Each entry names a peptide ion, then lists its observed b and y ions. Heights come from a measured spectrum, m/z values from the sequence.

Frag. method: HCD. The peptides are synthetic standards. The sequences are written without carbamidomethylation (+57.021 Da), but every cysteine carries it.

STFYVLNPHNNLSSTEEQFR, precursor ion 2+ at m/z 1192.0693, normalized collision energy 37
175.1190 19 y(1)
189.0870 12 b(2)
322.1874 7 y(2)
336.1554 81 b(3)
450.2459 29 y(3)
499.2187 54 b(4)
579.2885 29 y(4)
598.2871 18 b(5)
708.3311 12 y(5)
731.3395 25 y(12)(2+)
779.8658 19 y(13)(2+)
809.3788 9 y(6)
896.4108 21 y(7)
983.4429 50 y(8)
1096.5270 19 y(9)
1173.5687 6 b(10)
1210.5698 38 y(10)
1324.6128 65 y(11)
1461.6718 15 y(12)
1558.7245 100 y(13)
1672.7673 24 y(14)
1785.8514 18 y(15)

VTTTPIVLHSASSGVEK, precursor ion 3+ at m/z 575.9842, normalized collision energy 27
147.1128 3 y(1)
201.1234 29 b(2)
276.1554 3 y(2)
403.2187 2 b(4)
432.2453 1 y(4)
451.2223 3 y(9)(2+)
507.7644 2 y(10)(2+)
519.2773 2 y(5)
557.2986 5 y(11)(2+)
606.3093 2 y(6)
613.8406 3 y(12)(2+)
662.3670 100 y(13)(2+)
677.3464 4 y(7)
712.8908 24 y(14)(2+)
763.4147 67 y(15)(2+)
813.9385 28 y(16)(2+)
901.4374 13 y(9)
1014.5214 10 y(10)
1113.5898 5 y(11)
1323.7267 3 y(13)

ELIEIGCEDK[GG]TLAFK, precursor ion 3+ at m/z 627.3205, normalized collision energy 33
147.1128 34 y(1)
183.1128 2 y(3)(2+)
243.1339 100 b(2)
294.1812 45 y(2)
356.2180 9 b(3)
365.2183 37 y(3)
411.2476 2 y(6)(2+)
468.7611 1 y(7)(2+)
478.3024 18 y(4)
485.2606 4 b(4)
533.2824 2 y(8)(2+)
579.3501 25 y(5)
613.2977 30 y(9)(2+)
641.8085 61 y(10)(2+)
698.3505 39 y(11)(2+)
762.8718 13 y(12)(2+)
819.4138 8 y(13)(2+)
821.4880 15 y(6)
936.5149 24 y(7)
1065.5575 28 y(8)
1225.5881 7 y(9)
1282.6096 30 y(10)
1395.6937 6 y(11)

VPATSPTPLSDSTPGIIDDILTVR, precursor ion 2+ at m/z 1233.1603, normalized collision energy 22
175.1190 37 y(1)
197.1284 5 b(2)
268.1656 4 b(3)
274.1874 10 y(2)
369.2133 10 b(4)
375.2350 16 y(3)
456.2453 34 b(5)
488.3191 9 y(4)
601.4032 26 y(5)
654.3457 52 b(7)
716.4301 25 y(6)
831.4570 13 y(7)
864.4825 18 b(9)
906.4911 14 y(17)(2+)
944.5411 18 y(8)
951.5146 7 b(10)
1005.5413 57 y(19)(2+)
1049.0574 31 y(20)(2+)
1066.5415 33 b(11)
1099.5812 22 y(21)(2+)
1135.0997 16 y(22)(2+)
1153.5735 6 b(12)
1183.6261 36 y(23)(2+)
1211.6995 100 y(11)
1254.6212 46 b(13)
1312.7471 8 y(12)
1399.7792 30 y(13)
1514.8060 9 y(14)
1521.7795 11 b(16)
1601.8381 14 y(15)
1634.8635 4 b(17)
1749.8905 10 b(18)
1811.9750 32 y(17)
1864.9175 7 b(19)
1978.0016 5 b(20)

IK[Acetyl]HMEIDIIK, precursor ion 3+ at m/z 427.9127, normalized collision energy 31
147.1128 79 y(1)
211.1315 7 b(3)(2+)
260.1969 47 y(2)
276.6518 3 b(4)(2+)
284.1969 14 b(2)
301.1996 1 y(5)(2+)
341.1731 28 b(5)(2+)
373.2809 21 y(3)
397.7151 4 b(6)(2+)
421.2558 100 b(3)
455.2286 39 b(7)(2+)
488.3079 37 y(4)
499.7706 22 y(8)(2+)
511.7706 1 b(8)(2+)
552.2963 19 b(4)
584.8234 47 y(9)(2+)
601.3920 27 y(5)
681.3389 46 b(5)
730.4345 20 y(6)
794.4229 9 b(6)
861.4750 19 y(7)
909.4499 73 b(7)
998.5339 4 y(8)
1022.5339 10 b(8)

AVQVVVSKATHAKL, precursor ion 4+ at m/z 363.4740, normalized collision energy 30
132.1019 27 y(1)
171.1128 47 b(2)
234.6501 6 y(4)(2+)
260.1969 43 y(2)
285.1739 5 y(5)(2+)
285.8398 4 y(8)(3+)
299.1714 34 b(3)
318.8625 8 y(9)(3+)
320.6925 7 y(6)(2+)
331.2340 24 y(3)
351.8853 8 y(10)(3+)
384.7400 25 y(7)(2+)
398.2398 12 b(4)
406.2554 3 b(8)(2+)
428.2560 100 y(8)(2+)
468.2929 24 y(4)
477.7902 74 y(9)(2+)
527.3244 39 y(10)(2+)
569.3406 23 y(5)
576.8586 8 y(11)(2+)
640.3777 57 y(6)
768.4727 18 y(7)
855.5047 51 y(8)
954.5731 13 y(9)

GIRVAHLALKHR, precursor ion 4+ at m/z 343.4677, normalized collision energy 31
156.5926 42 y(2)(2+)
164.1106 6 b(3)(2+)
171.1128 4 b(2)
175.1190 98 y(1)
212.1310 4 b(6)(3+)
220.6400 4 y(3)(2+)
277.1821 12 y(4)(2+)
292.1838 10 y(7)(3+)
312.1779 100 y(2)
312.7007 24 y(5)(2+)
317.6928 79 b(6)(2+)
327.2139 32 b(3)
369.2427 18 y(6)(2+)
374.2348 44 b(7)(2+)
400.9194 3 y(10)(3+)
409.7534 34 b(8)(2+)
426.2823 17 b(4)
437.7721 12 y(7)(2+)
438.6141 2 y(11)(3+)
440.2728 41 y(3)
466.2954 2 b(9)(2+)
473.2907 2 y(8)(2+)
497.3195 37 b(5)
553.3569 24 y(4)
624.3940 33 y(5)
634.3784 54 b(6)
737.4781 12 y(6)
747.4624 2 b(7)
818.4995 4 b(8)
931.5836 2 b(9)

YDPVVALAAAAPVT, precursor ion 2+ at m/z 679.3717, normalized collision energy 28
120.0655 7 y(1)
219.1339 4 y(2)
279.0975 6 b(2)
316.1867 100 y(3)
376.1503 4 b(3)
387.2238 18 y(4)
458.2609 3 y(5)
475.2187 7 b(4)
529.2980 8 y(6)
574.2871 12 b(5)
600.3351 9 y(7)
645.3243 13 b(6)
713.4192 4 y(8)
758.4083 14 b(7)
784.4564 3 y(9)
829.4454 14 b(8)
900.4825 10 b(9)
971.5197 12 b(10)
1042.5568 11 b(11)

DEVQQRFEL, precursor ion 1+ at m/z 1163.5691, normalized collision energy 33
245.0768 29 b(2)
344.1452 20 b(3)
472.2038 17 b(4)
564.3140 8 y(4)
600.2624 10 b(5)
692.3726 11 y(5)
756.3635 27 b(6)
820.4312 5 y(6)
903.4319 5 b(7)
919.4996 48 y(7)
1032.4745 25 b(8)
1048.5422 100 y(8)

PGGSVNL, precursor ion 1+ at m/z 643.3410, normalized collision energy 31
155.0815 15 b(2)
212.1030 39 b(3)
246.1448 25 y(2)
299.1350 100 b(4)
398.2034 51 b(5)
512.2463 42 b(6)

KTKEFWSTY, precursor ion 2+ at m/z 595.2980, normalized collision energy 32
182.0812 100 y(1)
230.1499 13 b(2)
283.1288 78 y(2)
358.2449 7 b(3)
370.1609 6 y(3)
410.7213 12 b(6)(2+)
454.2372 6 b(7)(2+)
487.2875 5 b(4)
504.7611 7 b(8)(2+)
556.2402 3 y(4)
634.3559 17 b(5)
820.4352 36 b(6)
907.4672 22 b(7)
960.4462 5 y(7)
1008.5149 15 b(8)
1061.4939 8 y(8)

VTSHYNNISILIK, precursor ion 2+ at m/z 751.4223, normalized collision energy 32
147.1128 100 y(1)
201.1234 21 b(2)
260.1969 90 y(2)
373.2809 55 y(3)
425.2143 32 b(4)
465.2274 12 b(8)(2+)
486.3650 14 y(4)
508.7434 24 b(9)(2+)
565.2855 5 b(10)(2+)
588.2776 30 b(5)
607.8482 79 y(10)(2+)
651.3643 62 y(11)(2+)
686.4811 5 y(6)
701.8881 34 y(12)(2+)
702.3206 5 b(6)
816.3635 50 b(7)
914.5670 55 y(8)
929.4476 72 b(8)
1016.4796 59 b(9)
1077.6302 90 y(9)
1129.5636 51 b(10)
1214.6892 6 y(10)
1242.6477 48 b(11)
1301.7212 13 y(11)
1355.7318 7 b(12)

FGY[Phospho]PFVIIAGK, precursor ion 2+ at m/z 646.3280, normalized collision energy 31
147.1128 8 y(1)
204.1343 25 y(2)
205.0972 31 b(2)
275.1714 41 y(3)
388.2554 34 y(4)
422.7682 30 y(8)(2+)
448.1268 93 b(3)
501.3395 34 y(5)
544.2830 5 y(9)(2+)
545.1796 5 b(4)
572.7938 7 y(10)(2+)
600.4079 14 y(6)
692.2480 6 b(5)
747.4763 13 y(7)
791.3164 20 b(6)
844.5291 100 y(8)
904.4005 17 b(7)
1017.4846 4 b(8)
1087.5587 13 y(9)
1144.5802 17 y(10)